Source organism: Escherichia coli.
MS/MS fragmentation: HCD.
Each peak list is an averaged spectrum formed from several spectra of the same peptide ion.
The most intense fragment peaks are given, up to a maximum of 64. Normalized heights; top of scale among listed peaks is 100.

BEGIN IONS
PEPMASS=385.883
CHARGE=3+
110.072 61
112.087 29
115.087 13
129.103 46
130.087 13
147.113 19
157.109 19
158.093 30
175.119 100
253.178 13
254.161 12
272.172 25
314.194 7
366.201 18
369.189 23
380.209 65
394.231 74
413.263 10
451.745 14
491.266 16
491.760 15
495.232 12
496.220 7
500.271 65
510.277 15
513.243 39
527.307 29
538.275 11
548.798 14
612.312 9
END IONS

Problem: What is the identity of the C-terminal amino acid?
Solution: Arginine (R)

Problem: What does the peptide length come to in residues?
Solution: 10 residues long.

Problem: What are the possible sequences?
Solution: RPDGSVNVRR
Match probability: 99%

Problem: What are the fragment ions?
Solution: {"Imm-R-NH3": 112.087, "y1-H2O": 157.109, "y1-NH3": 158.093, "y1": 175.119, "b2": 254.161, "y2-NH3": 314.194, "b3": 369.189, "parent-NH3+++": 380.209, "y7++": 394.231, "y3-NH3": 413.263, "y8++": 451.745, "b9++": 491.266, "y9-NH3++": 491.760, "b5-H2O": 495.232, "b5-NH3": 496.220, "y9++": 500.271, "b5": 513.243, "y4-NH3": 527.307, "b6": 612.312}

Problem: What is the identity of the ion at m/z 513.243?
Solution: The peak at m/z 513.243 is the ion b5, which here means the first 5 residues (RPDGS), charge 1+.

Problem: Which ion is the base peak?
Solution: m/z 175.119: y1, the last residue (R), charge 1+.

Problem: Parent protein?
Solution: Fumarate reductase flavoprotein subunit (frdA, P00363), residues 107 to 116.